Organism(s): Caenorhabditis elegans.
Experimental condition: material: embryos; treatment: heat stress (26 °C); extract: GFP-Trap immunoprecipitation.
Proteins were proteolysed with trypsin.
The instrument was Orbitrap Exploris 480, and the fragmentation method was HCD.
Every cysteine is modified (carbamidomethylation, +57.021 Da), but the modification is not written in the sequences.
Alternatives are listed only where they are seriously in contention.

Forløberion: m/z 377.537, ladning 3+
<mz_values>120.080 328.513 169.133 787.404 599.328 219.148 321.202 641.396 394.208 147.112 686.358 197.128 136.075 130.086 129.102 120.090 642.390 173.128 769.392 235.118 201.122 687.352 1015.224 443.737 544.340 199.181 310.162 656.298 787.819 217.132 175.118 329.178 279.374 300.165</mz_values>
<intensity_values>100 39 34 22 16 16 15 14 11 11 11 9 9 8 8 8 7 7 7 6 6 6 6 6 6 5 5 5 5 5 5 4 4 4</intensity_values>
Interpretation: FPVTSPHFAK
Estimated confidence: firm, 99%
Competing matches: none close
Theoretical neutral mass: 1129.5920 Da
Matched intensity: 71%
Bond coverage: 6 of 9
Explained peaks: {"120.080": "immonium F", "129.102": "y1-H2O", "130.086": "y1-NH3", "147.112": "y1", "169.133": "internal PV-CO", "197.128": "internal PV", "201.122": "y2-NH3", "217.132": "a2", "235.118": "internal PH", "300.165": "y5^2", "328.513": "y9^3", "394.208": "y7^2", "443.737": "y8^2", "599.328": "y5", "686.358": "y6", "769.392": "y7-H2O", "787.404": "y7"}